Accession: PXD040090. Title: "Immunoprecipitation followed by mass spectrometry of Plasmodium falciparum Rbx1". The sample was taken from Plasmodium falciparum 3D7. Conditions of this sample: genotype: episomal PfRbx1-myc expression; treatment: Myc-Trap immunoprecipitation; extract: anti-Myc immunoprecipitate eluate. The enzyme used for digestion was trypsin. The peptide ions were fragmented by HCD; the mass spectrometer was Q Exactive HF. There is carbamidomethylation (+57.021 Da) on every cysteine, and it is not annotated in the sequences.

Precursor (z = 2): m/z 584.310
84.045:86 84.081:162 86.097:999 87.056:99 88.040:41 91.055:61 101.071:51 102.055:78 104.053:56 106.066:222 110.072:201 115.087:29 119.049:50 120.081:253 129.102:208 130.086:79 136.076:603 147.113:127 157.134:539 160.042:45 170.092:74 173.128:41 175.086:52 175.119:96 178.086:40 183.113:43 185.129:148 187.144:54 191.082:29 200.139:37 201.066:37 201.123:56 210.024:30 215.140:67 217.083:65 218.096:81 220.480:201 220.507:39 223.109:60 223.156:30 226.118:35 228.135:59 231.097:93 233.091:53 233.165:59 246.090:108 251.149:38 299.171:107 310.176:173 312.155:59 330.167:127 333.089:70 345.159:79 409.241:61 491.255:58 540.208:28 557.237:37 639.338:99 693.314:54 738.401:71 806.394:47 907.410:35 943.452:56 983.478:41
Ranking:
- AINMVTEVYK [99%]
Modified residues: none; Backbone bonds with an ion: 7 of 9; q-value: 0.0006; Source protein: Uncharacterized protein (PF3D7_0520800, A0A5K1K8L5); Protein's organism: Plasmodium falciparum
Annotation: 147.113 y1+, 310.176 y2+, 409.241 y3+, 639.338 y5+, 738.401 y6+, 983.478 y8+, 185.129 b2+, 299.171 b3+, 129.102 y1-H2O+, 130.086 y1-NH3+, 157.134 a2+, 173.128 internal-VT-CO, 183.113 internal-VT-H2O, 200.139 internal-IN-CO, 201.123 internal-VT, 218.096 internal-NM-CO, 228.135 internal-IN, 231.097 internal-TE, 246.090 internal-NM, 312.155 internal-VTE-H2O, 330.167 internal-VTE, 345.159 internal-NMV, 84.045 E-H2O immonium, 84.081 K-NH3 immonium, 86.097 L/I immonium, 87.056 N immonium, 102.055 E immonium, 104.053 M immonium, 136.076 Y immonium